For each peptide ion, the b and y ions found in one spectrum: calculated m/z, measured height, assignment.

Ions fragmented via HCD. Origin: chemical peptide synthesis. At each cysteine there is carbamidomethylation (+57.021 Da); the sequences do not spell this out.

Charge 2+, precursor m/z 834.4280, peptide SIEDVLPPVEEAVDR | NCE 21
[201.12, 2.0] <b2>
[330.17, 2.0] <b3>
[445.19, 5.0] <b4>
[506.26, 10.0] <y9++>
[544.26, 22.0] <b5>
[612.34, 2.0] <y11++>
[657.35, 32.0] <b6>
[718.34, 2.0] <y6>
[734.37, 2.0] <y13++>
[754.40, 1.0] <b7>
[914.46, 2.0] <y8>
[1011.51, 100.0] <y9>
[1124.59, 18.0] <y10>
[1223.66, 2.0] <y11>
[1338.69, 2.0] <y12>

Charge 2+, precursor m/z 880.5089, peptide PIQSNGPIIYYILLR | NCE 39
[175.12, 82.0] <y1>
[211.14, 100.0] <b2>
[288.20, 29.0] <y2>
[339.20, 57.0] <b3>
[401.29, 24.0] <y3>
[426.23, 8.0] <b4>
[514.37, 15.0] <y4>
[540.28, 7.0] <b5>
[677.43, 33.0] <y5>
[840.50, 81.0] <y6>
[953.58, 58.0] <y7>
[1066.67, 12.0] <y8>
[1163.72, 64.0] <y9>
[1220.74, 70.0] <y10>
[1334.78, 35.0] <y11>
[1421.82, 68.0] <y12>
[1549.87, 25.0] <y13>

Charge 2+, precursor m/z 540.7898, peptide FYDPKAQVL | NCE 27
[132.10, 28.0] <y1>
[231.17, 13.0] <y2>
[311.14, 29.0] <b2>
[425.71, 14.0] <b7++>
[426.17, 29.0] <b3>
[475.24, 5.0] <b8++>
[558.36, 6.0] <y5>
[655.41, 100.0] <y6>
[722.35, 3.0] <b6>
[770.44, 69.0] <y7>
[850.41, 44.0] <b7>
[933.50, 15.0] <y8>
[949.48, 27.0] <b8>

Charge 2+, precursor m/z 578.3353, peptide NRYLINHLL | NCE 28
[132.10, 1.0] <y1>
[245.19, 6.0] <y2>
[271.15, 2.0] <b2>
[382.24, 5.0] <y3>
[387.72, 1.0] <b6++>
[456.25, 100.0] <b7++>
[496.29, 3.0] <y4>
[512.79, 41.0] <b8++>
[547.30, 4.0] <b4>
[609.37, 1.0] <y5>
[660.38, 11.0] <b5>
[774.43, 54.0] <b6>
[911.48, 20.0] <b7>

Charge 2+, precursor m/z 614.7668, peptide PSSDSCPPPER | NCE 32
[175.12, 9.0] <y1>
[185.09, 17.0] <b2>
[272.12, 5.0] <b3>
[387.15, 17.0] <b4>
[401.21, 7.0] <y3>
[474.18, 5.0] <b5>
[498.27, 20.0] <y4>
[566.24, 9.0] <y10++>
[595.32, 100.0] <y5>
[634.21, 8.0] <b6>
[755.35, 20.0] <y6>
[842.38, 25.0] <y7>
[957.41, 15.0] <y8>
[1044.44, 37.0] <y9>
[1131.47, 45.0] <y10>

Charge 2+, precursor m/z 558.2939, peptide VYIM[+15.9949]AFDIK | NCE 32
[147.11, 27.0] <y1>
[260.20, 68.0] <y2>
[263.14, 91.0] <b2>
[370.69, 3.0] <y6++>
[375.22, 18.0] <y3>
[376.22, 12.0] <b3>
[427.23, 25.0] <y7++>
[508.76, 12.0] <y8++>
[522.29, 19.0] <y4>
[523.26, 4.0] <b4>
[593.33, 54.0] <y5>
[740.36, 91.0] <y6>
[741.36, 25.0] <b6>
[853.45, 100.0] <y7>
[856.39, 3.0] <b7>
[1016.51, 29.0] <y8>

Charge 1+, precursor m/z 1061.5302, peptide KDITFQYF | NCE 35
[166.09, 26.0] <y1>
[244.13, 100.0] <b2>
[329.15, 23.0] <y2>
[357.21, 72.0] <b3>
[457.21, 17.0] <y3>
[458.26, 44.0] <b4>
[605.33, 53.0] <b5>
[733.39, 35.0] <b6>
[896.45, 17.0] <b7>

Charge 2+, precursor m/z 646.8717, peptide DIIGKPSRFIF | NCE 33
[166.09, 9.0] <y1>
[229.12, 61.0] <b2>
[279.17, 2.0] <y2>
[342.20, 8.0] <b3>
[383.72, 4.0] <y6++>
[399.22, 5.0] <b4>
[434.26, 3.0] <b8++>
[447.76, 6.0] <y7++>
[476.27, 8.0] <y8++>
[507.79, 3.0] <b9++>
[532.82, 19.0] <y9++>
[564.33, 3.0] <b10++>
[582.34, 1.0] <y4>
[589.36, 3.0] <y10++>
[669.37, 3.0] <y5>
[766.42, 100.0] <y6>
[894.52, 6.0] <y7>
[951.54, 40.0] <y8>
[1064.63, 11.0] <y9>

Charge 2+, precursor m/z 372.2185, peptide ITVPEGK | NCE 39
[147.11, 23.0] <y1>
[204.13, 100.0] <y2>
[215.14, 16.0] <b2>
[215.62, 2.0] <y4++>
[333.18, 25.0] <y3>
[430.23, 92.0] <y4>
[529.30, 8.0] <y5>
[630.35, 2.0] <y6>